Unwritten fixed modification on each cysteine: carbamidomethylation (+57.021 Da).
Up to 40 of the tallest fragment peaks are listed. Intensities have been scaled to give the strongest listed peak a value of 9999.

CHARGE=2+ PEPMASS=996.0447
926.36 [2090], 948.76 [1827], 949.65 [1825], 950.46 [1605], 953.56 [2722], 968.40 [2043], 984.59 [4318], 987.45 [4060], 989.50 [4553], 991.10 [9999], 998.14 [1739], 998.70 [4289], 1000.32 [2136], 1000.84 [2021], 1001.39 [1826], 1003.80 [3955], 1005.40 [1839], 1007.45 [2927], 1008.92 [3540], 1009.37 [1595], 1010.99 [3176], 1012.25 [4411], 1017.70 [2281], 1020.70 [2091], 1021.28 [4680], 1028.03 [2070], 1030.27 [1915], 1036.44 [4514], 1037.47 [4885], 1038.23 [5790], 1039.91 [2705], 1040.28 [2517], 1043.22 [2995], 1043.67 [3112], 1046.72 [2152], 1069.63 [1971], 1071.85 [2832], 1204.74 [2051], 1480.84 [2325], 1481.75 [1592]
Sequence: AIVQVFEGTTGLSIAATNAK
ID confidence: uncertain
Fragment matches: y13 1204.74 | y15 1480.84 | y11 or b10 1046.72 | precursor-H2O²⁺ 987.45 | y15 M+1 1481.75

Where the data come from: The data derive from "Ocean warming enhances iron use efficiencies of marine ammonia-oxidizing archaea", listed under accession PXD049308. Organism of origin: Nitrosopumilus maritimus SCM1. Experimental condition: strain: SCM1; material: whole cells; medium: trace metal clean medium with 1 mM ammonia. Digestion enzyme: trypsin. These spectra were measured on Orbitrap Fusion. Fragments were measured at unit resolution, so match them within 0.5 m/z.